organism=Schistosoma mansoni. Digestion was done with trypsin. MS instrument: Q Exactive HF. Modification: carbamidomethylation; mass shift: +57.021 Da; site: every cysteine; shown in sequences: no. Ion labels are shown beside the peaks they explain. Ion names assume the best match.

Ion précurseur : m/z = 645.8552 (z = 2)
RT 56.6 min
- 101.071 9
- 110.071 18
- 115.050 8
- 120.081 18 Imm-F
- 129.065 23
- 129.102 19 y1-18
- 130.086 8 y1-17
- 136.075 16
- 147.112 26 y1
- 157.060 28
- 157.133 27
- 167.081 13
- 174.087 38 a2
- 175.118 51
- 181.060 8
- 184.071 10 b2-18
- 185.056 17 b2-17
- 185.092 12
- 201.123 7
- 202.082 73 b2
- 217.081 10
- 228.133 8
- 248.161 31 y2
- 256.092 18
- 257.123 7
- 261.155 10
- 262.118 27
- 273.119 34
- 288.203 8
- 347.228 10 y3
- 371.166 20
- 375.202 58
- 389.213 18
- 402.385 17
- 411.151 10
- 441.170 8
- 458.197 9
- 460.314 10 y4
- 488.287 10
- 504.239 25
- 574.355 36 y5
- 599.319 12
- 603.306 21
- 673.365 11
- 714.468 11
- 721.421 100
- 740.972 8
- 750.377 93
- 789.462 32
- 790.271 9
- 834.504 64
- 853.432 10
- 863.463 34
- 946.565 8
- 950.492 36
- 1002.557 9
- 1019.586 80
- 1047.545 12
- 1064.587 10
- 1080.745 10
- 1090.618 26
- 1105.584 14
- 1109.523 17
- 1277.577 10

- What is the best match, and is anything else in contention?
    NSTFGPINLVTK, probability 99%

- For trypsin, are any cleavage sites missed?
  Zero missed sites.

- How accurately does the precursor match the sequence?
  By calculation the m/z is 645.8563, which means an error of -1.6 ppm.